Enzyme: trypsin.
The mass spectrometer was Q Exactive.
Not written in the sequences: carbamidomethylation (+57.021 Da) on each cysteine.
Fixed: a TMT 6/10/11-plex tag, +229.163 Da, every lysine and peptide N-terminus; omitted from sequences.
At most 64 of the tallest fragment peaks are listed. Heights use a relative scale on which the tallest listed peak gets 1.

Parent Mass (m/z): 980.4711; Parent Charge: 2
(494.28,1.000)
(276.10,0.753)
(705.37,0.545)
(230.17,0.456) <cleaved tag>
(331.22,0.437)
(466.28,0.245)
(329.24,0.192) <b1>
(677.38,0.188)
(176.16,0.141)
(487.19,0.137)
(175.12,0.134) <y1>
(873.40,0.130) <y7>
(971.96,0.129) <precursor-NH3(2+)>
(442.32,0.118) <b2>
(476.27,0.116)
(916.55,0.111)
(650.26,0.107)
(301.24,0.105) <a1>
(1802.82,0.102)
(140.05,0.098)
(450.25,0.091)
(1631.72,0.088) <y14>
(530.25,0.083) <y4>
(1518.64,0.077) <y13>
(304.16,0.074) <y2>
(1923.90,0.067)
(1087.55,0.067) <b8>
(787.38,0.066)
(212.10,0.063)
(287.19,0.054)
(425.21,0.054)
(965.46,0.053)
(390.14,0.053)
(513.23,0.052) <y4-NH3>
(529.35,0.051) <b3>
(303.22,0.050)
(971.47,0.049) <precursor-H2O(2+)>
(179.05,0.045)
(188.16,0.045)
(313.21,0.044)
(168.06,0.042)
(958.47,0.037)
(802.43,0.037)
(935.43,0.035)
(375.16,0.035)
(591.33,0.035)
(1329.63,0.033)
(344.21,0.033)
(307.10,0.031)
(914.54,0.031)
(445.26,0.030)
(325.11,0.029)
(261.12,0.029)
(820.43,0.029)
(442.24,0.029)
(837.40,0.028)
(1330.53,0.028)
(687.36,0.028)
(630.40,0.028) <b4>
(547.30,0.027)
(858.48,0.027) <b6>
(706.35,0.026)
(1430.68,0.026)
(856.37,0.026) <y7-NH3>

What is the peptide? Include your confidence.
VLSTNNNDQNTPEER
Posterior probability: 0.90